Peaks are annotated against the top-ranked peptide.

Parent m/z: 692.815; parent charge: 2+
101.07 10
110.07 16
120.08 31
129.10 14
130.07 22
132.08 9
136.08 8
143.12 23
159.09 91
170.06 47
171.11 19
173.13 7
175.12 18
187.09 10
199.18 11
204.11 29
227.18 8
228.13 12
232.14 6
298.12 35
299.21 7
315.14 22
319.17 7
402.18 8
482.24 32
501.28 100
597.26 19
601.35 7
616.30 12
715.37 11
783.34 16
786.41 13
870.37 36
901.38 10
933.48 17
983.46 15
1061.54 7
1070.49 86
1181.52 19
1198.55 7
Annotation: 175.12 is y1, 232.14 is y2, 319.17 is y3, 482.24 is y4, 597.26 is y5, 783.34 is y6, 870.37 is y7, 983.46 is y8, 1070.49 is y9, 1198.55 is y10, 315.14 is b2, 402.18 is b3, 1181.52 is y10-NH3, 298.12 is b2-NH3, 101.07 is imm. Q, 136.08 is imm. Y, 159.09 is imm. W
Rank 1: WQSLSWDYSGR [99%]
Bonds covered: 10 of 10 | Source protein: aldehyde dehydrogenase (NAD(+)) (aldH, Q0RHH2) | Protein's organism: Frankia alni
Probable co-eluting peptide: AVGVDAGGC[Carbamidomethyl]NIQFAVDPATGR (3+), giving 171.11 is b2, 228.13 is b3, 501.28 is y5, 616.30 is y6, 715.37 is y7, 786.41 is y8, 901.38 is b10, 933.48 is y9, 1061.54 is y10

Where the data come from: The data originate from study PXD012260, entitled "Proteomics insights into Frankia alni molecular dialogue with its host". Species: Frankia alni ACN14a. Conditions of this sample: strain: ACN14a. Protease used: trypsin. Instrument used: Q Exactive.